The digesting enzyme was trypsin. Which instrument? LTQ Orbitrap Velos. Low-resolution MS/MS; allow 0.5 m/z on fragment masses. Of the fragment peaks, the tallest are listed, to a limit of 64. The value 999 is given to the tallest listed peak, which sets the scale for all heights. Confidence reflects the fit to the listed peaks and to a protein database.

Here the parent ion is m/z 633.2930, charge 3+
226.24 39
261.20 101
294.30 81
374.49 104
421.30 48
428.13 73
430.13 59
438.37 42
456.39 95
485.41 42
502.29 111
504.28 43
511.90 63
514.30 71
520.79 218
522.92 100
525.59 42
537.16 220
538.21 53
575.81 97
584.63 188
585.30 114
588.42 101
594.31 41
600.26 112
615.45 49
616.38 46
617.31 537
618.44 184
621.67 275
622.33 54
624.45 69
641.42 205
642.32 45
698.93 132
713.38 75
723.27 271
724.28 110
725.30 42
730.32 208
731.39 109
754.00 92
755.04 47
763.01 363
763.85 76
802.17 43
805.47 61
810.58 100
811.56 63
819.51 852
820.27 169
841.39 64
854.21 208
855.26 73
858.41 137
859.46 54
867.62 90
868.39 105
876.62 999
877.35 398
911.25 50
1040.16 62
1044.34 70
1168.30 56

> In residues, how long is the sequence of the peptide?
17 amino acid residues.

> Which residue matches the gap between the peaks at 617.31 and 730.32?
The separation is 113.01, consistent with leucine or isoleucine (L/I) at residue mass 113.08.

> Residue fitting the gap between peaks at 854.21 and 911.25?
The residue mass of glycine (G) is 57.02, which matches the gap of 57.04.

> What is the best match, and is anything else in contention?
{"HNDAVGEMGEQIDQLNK": "near certain, 99%"}

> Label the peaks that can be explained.
261.20  y2
456.39  b9^2+
502.29  y4
520.79  b10^2+
522.92  y9^2+
537.16  b5
538.21  b5 M+1
575.81  b11-18^2+
584.63  b11^2+
588.42  y10^2+
594.31  b6
600.26  y5-17
617.31  y5
618.44  y5 M+1
641.42  b12^2+
698.93  b13^2+
713.38  y6-17
723.27  b7
724.28  b7 M+1
730.32  y6
731.39  y6 M+1
754.00  b14-18^2+
763.01  b14^2+
819.51  b15^2+
841.39  y7-17
854.21  b8
855.26  b8 M+1
858.41  y7
859.46  y7 M+1
876.62  b16^2+
911.25  b9
1168.30  b11

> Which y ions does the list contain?
y2, y4, y5, y6, y7, y9 and y10.